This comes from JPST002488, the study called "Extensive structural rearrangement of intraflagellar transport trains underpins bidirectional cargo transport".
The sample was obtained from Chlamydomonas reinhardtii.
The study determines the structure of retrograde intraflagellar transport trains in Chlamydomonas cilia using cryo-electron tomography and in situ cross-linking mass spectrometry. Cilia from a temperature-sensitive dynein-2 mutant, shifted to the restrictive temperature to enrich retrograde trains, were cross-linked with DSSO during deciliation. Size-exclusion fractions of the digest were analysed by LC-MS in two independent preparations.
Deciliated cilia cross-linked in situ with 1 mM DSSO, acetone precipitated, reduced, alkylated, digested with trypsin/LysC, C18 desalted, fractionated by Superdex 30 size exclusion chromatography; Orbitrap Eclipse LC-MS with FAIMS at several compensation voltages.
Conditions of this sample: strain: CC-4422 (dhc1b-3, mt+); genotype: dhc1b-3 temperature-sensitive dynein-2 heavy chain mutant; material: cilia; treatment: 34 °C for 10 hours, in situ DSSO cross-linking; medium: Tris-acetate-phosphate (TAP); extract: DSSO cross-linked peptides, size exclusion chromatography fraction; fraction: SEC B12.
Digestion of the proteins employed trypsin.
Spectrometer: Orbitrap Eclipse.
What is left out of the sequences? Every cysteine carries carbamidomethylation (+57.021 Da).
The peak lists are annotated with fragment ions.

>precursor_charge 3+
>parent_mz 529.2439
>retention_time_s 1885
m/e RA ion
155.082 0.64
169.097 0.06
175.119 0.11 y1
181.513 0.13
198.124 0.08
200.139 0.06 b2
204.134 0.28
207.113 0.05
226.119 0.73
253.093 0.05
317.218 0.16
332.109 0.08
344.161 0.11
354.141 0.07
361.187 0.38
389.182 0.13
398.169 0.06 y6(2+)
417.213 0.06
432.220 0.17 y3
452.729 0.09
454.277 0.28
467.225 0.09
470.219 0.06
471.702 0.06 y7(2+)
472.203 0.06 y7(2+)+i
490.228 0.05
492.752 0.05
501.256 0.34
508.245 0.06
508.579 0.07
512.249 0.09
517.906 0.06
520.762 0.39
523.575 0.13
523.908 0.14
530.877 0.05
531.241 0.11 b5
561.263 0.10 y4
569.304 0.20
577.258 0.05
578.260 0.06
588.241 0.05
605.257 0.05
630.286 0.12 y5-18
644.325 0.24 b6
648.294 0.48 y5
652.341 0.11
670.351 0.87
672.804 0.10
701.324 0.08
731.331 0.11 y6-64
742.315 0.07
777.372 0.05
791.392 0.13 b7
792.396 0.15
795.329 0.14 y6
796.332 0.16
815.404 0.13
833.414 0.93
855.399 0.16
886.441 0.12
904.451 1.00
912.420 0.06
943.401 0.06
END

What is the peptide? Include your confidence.
AKTDDIFM(ox)SEQER (99%)

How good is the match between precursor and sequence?
Error in ppm: +0.6 (calculated m/z 529.2436).

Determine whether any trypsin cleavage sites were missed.
1; cleavage was missed after K2.

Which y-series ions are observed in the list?
y1, y3, y4, y5, y6 and y7.

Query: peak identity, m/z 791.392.
The peak at m/z 791.392 belongs to b7, i.e. the first 7 residues (AKTDDIF), charge 1+.